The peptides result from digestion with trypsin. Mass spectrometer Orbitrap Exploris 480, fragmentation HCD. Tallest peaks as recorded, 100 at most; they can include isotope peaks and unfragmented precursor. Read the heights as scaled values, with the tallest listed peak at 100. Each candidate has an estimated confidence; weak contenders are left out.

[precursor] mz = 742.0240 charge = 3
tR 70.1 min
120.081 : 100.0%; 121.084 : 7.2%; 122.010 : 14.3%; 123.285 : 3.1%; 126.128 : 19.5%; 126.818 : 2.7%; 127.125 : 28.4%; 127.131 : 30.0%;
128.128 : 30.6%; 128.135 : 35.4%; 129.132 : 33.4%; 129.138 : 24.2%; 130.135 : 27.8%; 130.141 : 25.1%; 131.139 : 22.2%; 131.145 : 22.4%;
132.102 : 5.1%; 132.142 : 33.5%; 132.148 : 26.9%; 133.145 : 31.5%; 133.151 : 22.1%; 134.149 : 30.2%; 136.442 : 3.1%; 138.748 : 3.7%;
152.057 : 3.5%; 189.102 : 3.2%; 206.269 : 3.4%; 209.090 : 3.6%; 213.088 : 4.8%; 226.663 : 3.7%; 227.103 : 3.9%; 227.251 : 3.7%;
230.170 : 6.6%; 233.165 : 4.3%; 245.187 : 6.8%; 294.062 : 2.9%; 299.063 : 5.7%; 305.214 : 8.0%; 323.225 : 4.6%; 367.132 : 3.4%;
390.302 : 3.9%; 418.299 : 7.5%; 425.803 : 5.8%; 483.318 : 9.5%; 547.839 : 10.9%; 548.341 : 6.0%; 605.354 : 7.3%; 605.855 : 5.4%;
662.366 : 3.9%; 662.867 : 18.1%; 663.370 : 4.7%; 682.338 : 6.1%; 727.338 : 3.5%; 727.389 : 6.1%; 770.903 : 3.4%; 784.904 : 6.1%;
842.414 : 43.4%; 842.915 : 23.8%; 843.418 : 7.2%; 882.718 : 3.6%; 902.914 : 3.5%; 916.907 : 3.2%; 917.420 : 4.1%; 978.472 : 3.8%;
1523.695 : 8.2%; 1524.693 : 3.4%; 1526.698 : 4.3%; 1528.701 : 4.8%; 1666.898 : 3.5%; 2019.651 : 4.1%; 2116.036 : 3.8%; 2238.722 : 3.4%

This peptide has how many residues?
Its length is 13 residues.

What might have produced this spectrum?
(tmtpro)-LK(tmtpro)DEDDEDDC(mmts)FIL
How sure: very high, 99%

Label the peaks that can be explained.
- 120.081: F immonium
- 842.414: b9 2+
- 128.135: reporter ion
- 132.142: reporter ion
- 129.132: reporter ion
- 133.145: reporter ion
- 128.128: reporter ion
- 134.149: reporter ion
- 127.131: reporter ion
- 127.125: reporter ion
- 130.135: reporter ion
- 132.148: reporter ion
- 130.141: reporter ion
- 129.138: reporter ion
- 842.915: b9 2+ 13C
- 131.145: reporter ion
- 131.139: reporter ion
- 133.151: reporter ion
- 126.128: reporter ion
- 662.867: b6 2+
- 547.839: b4 2+
- 483.318: b3 2+
- 305.214: intact tag
- 418.299: b1
- 605.354: b5 2+
- 121.084: F immonium 13C
- 843.418: b9 2+ 13C2
- 245.187: y2
- 784.904: b8 2+
- 727.389: b7 2+
- 548.341: int(K(tmtpro)D)
- 425.803: b2 2+
- 605.855: b5 2+ 13C
- 663.370: b6 2+ 13C
- 390.302: a1
- 916.907: b10 2+